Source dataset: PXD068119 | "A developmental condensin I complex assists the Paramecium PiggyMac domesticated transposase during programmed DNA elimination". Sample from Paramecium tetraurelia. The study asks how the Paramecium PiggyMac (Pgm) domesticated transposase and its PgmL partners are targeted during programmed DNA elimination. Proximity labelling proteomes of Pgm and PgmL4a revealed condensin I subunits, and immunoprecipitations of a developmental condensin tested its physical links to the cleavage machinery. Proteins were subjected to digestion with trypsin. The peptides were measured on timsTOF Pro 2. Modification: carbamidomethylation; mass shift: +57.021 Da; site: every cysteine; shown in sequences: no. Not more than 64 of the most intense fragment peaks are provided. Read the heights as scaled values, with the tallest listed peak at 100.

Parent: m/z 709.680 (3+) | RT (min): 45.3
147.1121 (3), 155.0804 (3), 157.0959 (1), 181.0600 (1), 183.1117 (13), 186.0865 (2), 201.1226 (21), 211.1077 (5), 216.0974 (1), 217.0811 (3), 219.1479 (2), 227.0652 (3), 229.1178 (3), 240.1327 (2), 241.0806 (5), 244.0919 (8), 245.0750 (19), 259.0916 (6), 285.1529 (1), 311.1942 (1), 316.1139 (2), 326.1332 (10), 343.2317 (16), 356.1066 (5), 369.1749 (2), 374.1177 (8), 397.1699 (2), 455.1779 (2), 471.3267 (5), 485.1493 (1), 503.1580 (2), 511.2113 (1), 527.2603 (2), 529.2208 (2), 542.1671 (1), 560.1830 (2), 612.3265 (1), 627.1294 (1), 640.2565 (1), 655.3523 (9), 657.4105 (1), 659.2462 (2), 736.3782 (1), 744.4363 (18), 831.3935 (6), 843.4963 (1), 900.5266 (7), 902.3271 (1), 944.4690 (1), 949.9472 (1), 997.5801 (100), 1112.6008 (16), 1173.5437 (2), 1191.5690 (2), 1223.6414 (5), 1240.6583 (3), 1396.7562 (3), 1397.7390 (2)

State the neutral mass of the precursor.
The m/z less the proton mass (1.00728), all multiplied by 3, is 2126.018 Da.

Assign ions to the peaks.
* 997.5801 = y9
* 201.1226 = a2
* 245.0750 = internal DE
* 744.4363 = y6
* 343.2317 = y3
* 1112.6008 = y10
* 326.1332 = b3-H2O
* 655.3523 = internal PGVSWK
* 244.0919 = internal QD
* 374.1177 = internal DEE
* 900.5266 = y8
* 259.0916 = internal EE
* 211.1077 = b2-H2O
* 471.3267 = y4
* 1223.6414 = y11-NH3
* 241.0806 = internal EE-H2O
* 356.1066 = internal DEE-H2O
* 217.0811 = internal DE-CO
* 1396.7562 = y13
* 147.1121 = y1
* 227.0652 = internal DE-H2O
* 229.1178 = b2
* 155.0804 = internal PG
* 1240.6583 = y11
* 369.1749 = internal DPGV
* 455.1779 = b4-H2O
* 316.1139 = internal EEG
* 503.1580 = internal DEEE
* 527.2603 = internal PGVSW
* 216.0974 = internal QD-CO
* 612.3265 = y11-NH3^2
* 843.4963 = y7
* 949.9472 = y17^2
* 157.0959 = internal GV
* 657.4105 = y5
* 285.1529 = internal GVQ

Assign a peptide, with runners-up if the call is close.
EVDEEEGVQDPGVSWKPVK, 0.99

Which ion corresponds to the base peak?
m/z 997.5801 is identified as y9, representing the last 9 residues (PGVSWKPVK), charge 1+.